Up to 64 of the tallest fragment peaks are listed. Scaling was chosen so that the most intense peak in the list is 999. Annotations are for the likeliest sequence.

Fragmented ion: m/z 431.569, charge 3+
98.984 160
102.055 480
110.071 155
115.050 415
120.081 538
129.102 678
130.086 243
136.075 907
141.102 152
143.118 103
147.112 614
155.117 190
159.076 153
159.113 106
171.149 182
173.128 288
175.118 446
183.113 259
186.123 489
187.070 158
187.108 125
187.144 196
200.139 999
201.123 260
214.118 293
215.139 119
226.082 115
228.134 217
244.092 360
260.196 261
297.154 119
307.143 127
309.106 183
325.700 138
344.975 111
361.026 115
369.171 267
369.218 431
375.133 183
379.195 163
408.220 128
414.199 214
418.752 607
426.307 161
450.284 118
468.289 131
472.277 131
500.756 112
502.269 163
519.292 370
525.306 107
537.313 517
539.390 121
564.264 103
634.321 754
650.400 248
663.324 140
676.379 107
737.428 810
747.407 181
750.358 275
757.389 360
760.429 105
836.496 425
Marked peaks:
175.12 y1
450.28 y3
537.31 y4
650.40 y5
325.70 y5++
737.43 y6
369.22 y6++
836.50 y7
418.75 y7++
468.29 y8++
525.31 y9++
115.05 b2
244.09 b3
226.08 b3-H2O
102.06 Imm-E
120.08 Imm-F
Peptide: GGENVVSLSFKR
Assignment confidence: 99%
Cleavages seen: 9 of 11 | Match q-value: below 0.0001 | Order not fixed by the main ion series: F10-K11

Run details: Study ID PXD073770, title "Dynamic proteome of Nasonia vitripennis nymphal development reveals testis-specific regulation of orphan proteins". Taxon: Nasonia vitripennis. Proteomic profiling of heads, legs and testes of Nasonia vitripennis males across four successive pupal stages (white, red-eyed white, bicolor, black nymph), with a focus on testis differentiation. Each tissue and stage was sampled as three independent pools of 64 wasps. Proteolysis: trypsin. The instrument in this experiment was Q Exactive HF.